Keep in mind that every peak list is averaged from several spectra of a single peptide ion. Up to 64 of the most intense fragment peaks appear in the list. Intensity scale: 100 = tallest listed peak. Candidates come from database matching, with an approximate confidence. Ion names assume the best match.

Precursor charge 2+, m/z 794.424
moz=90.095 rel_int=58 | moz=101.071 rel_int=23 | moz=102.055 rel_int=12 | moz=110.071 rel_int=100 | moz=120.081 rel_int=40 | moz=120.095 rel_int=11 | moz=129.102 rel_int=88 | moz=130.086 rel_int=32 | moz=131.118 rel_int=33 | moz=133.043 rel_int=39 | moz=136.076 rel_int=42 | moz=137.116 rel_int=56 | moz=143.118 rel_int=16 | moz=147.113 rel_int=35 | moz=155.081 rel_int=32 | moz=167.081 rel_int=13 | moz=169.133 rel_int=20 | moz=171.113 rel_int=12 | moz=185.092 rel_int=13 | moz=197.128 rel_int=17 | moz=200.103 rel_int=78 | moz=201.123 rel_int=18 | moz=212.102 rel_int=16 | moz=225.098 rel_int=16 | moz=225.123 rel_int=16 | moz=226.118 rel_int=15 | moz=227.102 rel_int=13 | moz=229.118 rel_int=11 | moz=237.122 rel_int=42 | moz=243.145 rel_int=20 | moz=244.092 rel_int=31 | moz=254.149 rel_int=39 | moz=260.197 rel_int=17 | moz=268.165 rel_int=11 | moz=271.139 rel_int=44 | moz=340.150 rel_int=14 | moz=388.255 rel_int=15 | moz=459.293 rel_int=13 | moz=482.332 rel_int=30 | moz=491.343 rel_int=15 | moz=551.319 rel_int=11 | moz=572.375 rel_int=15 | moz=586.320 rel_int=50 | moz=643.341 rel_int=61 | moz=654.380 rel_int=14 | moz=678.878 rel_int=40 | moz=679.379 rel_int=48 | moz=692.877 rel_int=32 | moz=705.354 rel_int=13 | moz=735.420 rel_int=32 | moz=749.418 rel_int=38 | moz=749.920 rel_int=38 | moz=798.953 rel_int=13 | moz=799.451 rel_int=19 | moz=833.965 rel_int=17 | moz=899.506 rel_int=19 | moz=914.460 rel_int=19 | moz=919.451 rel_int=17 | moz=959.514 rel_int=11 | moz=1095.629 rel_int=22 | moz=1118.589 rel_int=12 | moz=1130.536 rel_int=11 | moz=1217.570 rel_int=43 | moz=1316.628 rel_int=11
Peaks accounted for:
ion	m/z
Imm-Q	101.071
Imm-E	102.055
y1-H2O	129.102
y1-NH3	130.086
y1	147.113
b2-NH3	225.123
y2	260.197
b3-NH3	340.150
y4	388.255
y5	459.293
y6	572.375
y9	919.451
y11	1118.589
Ranked matches: {"LQDLAKECDLAGAIK": 0.90}
Elemental formula: C68H118N18O23S; Share of listed intensity explained: 17%; Bonds covered: 7 of 14; Protein match: Glucose-6-phosphate isomerase (pgi, P0A6T1); Residues: 66-80; Order not fixed by the main ion series: L1-L4, A5-K6, E7-D9, G12-A13

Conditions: The sample analysed here came from Escherichia coli. Dissociation method: HCD.